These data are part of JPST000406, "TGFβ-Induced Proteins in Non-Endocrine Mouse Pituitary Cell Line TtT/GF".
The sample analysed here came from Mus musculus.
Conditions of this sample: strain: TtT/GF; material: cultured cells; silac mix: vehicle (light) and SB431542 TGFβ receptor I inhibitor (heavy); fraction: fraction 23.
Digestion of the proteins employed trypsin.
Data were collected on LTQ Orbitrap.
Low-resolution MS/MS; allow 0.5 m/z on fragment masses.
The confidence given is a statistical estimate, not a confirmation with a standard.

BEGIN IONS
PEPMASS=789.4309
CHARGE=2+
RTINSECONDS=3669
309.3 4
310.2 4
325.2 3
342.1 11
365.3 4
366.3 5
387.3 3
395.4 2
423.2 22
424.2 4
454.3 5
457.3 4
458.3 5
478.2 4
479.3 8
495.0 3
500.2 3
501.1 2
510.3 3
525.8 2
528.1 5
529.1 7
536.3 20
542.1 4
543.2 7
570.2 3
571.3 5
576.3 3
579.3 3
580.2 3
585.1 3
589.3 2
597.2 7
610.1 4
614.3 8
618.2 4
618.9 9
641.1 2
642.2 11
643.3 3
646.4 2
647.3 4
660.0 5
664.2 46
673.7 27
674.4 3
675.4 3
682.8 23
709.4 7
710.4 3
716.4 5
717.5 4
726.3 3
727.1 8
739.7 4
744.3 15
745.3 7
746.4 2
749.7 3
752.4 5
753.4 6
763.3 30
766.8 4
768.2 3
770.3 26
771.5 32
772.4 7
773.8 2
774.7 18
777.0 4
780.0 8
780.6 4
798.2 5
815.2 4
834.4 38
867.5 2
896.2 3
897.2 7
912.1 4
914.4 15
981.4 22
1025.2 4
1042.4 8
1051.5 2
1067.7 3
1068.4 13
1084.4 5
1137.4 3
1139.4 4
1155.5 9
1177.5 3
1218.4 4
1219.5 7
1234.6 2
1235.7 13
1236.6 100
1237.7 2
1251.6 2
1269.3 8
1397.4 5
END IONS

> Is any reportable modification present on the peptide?
Yes. To report: a heavy SILAC label on R15.

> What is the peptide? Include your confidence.
1. VNQPASFAVQLNGAR[Label:13C(6)] | 0.99

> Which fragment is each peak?
309.3 [y3] | 342.1 [b3] | 423.2 [y4] | 424.2 [y4 M+1] | 536.3 [y5] | 580.2 [b6-NH3] | 597.2 [b6] | 618.9 [y12++] | 647.3 [y6-NH3] | 664.2 [y6] | 673.7 [y13-H2O++] | 682.8 [y13++] | 726.3 [b7-H2O] | 744.3 [b7] | 763.3 [y7] | 798.2 [b8-NH3] | 815.2 [b8] | 834.4 [y8] | 914.4 [b9] | 981.4 [y9] | 1042.4 [b10] | 1051.5 [y10-NH3] | 1068.4 [y10] | 1155.5 [b11] | 1236.6 [y12] | 1237.7 [y12 M+1] | 1251.6 [b12-H2O]

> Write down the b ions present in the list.
b3, b6, b7, b8, b9, b10 and b11.

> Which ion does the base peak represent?
m/z 1236.6 is due to y12, that is, the last 12 residues (PASFAVQLNGAR), charge 1+.